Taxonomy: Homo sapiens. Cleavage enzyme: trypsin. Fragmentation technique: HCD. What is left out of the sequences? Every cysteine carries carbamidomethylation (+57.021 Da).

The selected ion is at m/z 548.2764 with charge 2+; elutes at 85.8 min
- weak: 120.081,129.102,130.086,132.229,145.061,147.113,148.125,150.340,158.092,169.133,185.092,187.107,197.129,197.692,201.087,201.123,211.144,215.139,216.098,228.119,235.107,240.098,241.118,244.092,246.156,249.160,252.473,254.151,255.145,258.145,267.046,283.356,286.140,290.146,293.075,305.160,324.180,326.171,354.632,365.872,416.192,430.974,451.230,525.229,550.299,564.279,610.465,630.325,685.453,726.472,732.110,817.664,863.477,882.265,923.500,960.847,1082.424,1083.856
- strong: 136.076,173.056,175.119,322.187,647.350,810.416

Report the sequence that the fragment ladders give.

Precursor neutral mass is 1094.538 Da (m/z 548.2764, charge state 2+).

y ladder from the C-terminus, baseline water + proton = 19.018:
y1 175.119: +156.101 = R
y2 322.187: +147.068 = F
y3 451.230: +129.043 = E
y4 550.299: +99.069 = V
y5 647.350: +97.051 = P
y6 810.416: +163.066 = Y
y7 923.500: +113.084 = L/I
Last y ion to MH+: 172.05 = a gap, perhaps D + G

Reading from the N-terminal end, the b series starts at a proton (1.007):
b? 173.056: +172.049 = a gap, perhaps D + G
b? 286.140: +113.084 = L/I

Together the steps give {172.049}LYPVEFR, with each open stretch written as its mass. L is written for L/I.

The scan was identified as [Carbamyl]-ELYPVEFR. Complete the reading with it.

[Carbamyl]-E weighs 172.048, for the gap of 172.049.
Total: 1094.540 Da calculated, 1094.538 Da from the precursor.

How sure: 0.99
Assignments: {"647.35": "y5", "173.06": "b1", "136.08": "immonium Y", "175.12": "y1", "810.42": "y6", "322.19": "y2", "286.14": "b2", "145.06": "a1", "923.50": "y7", "120.08": "immonium F", "324.18": "y5++", "158.09": "y1-NH3", "197.13": "PV internal", "326.17": "PVE internal", "630.33": "y5-NH3", "451.23": "y3", "550.30": "y4", "169.13": "PV-CO internal", "258.15": "a2", "305.16": "y2-NH3"}